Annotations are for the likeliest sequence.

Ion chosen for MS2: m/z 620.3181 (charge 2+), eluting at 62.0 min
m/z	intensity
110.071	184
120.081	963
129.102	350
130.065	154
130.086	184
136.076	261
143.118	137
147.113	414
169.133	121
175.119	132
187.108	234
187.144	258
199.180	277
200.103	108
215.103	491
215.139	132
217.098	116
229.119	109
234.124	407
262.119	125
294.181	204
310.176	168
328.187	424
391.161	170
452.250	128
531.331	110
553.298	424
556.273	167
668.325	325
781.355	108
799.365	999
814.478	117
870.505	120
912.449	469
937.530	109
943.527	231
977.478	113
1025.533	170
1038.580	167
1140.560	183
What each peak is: 147.113 [y1 +K]; 294.181 [y2 +F]; 452.250 [y4 +GT]; 553.298 [y5 +T]; 668.325 [y6 +D]; 799.365 [y7 +M]; 912.449 [y8 +I]; 1025.533 [y9 +L]; 1140.560 [y10 +D]; 215.103 [b2 +VD]; 328.187 [b3 +L]; 129.102 [y1-H2O]; 130.086 [y1-NH3]; 781.355 [y7-H2O]; 310.176 [b3-H2O]; 187.108 [a2]; 229.119 [int DL]; 120.081 [F immonium]
Candidate: VDLIMDTGTFK (prob. 99%)
Modified residues: none
Monoisotopic mass: 1238.6217 Da
Mass error: -0.0 ppm
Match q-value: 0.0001
Organism: Dehalobacter restrictus
Precursor neutral mass: 1238.622 Da

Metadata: Taxon: Dehalobacter restrictus. Sonication lysis, ultracentrifugation into soluble and membrane fractions, RapiGest, reduction/alkylation, Trypsin/LysC digestion, C18 stage tip; nanoLC C18 150 min gradient on Orbitrap Exploris 480, DDA top10 HCD. Protease used: trypsin. Peptides were fragmented with HCD and the spectra were recorded on Orbitrap Exploris 480.